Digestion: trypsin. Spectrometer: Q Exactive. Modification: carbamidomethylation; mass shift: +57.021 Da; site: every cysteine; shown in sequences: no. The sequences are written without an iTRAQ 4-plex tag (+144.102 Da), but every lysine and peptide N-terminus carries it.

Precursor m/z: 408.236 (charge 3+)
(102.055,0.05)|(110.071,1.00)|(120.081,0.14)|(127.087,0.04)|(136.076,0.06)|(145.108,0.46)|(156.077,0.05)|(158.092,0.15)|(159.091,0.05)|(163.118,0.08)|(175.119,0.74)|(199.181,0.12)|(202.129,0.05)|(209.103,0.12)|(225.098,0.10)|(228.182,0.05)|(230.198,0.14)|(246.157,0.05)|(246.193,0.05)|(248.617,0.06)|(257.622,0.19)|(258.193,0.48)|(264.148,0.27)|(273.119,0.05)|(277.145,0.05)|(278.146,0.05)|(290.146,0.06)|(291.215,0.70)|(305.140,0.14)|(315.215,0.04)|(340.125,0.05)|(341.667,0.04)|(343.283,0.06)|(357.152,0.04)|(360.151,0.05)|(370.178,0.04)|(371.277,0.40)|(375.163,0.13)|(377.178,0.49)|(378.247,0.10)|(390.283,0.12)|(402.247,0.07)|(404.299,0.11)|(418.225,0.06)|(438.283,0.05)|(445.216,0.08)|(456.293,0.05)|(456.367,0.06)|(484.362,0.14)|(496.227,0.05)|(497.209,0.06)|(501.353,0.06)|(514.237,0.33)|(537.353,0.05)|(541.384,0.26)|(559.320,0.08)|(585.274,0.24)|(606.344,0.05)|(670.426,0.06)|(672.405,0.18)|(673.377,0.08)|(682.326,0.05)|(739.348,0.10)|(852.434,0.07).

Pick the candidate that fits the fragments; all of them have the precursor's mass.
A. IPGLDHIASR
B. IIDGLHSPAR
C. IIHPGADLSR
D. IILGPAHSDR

Answer: D
Ion types: b and y; matched: 2 for A, 5 for B, 4 for C and 15 for D.

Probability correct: 0.90
Annotation: 110.071 -> imm(H), 145.108 -> whole tag, 158.092 -> y1-17, 175.119 -> y1, 209.103 -> AH internal, 225.098 -> HS internal, 230.198 -> a1, 248.617 -> y4-18^2, 257.622 -> y4^2, 258.193 -> b1, 273.119 -> y2-17, 290.146 -> y2, 340.125 -> HSD internal, 341.667 -> y6^2, 343.283 -> a2, 360.151 -> y3-17, 370.178 -> y7^2, 371.277 -> b2, 377.178 -> y3, 456.367 -> a3, 484.362 -> b3, 496.227 -> y4-18, 497.209 -> y4-17, 514.237 -> y4, 541.384 -> b4, 585.274 -> y5, 682.326 -> y6, 739.348 -> y7, 852.434 -> y8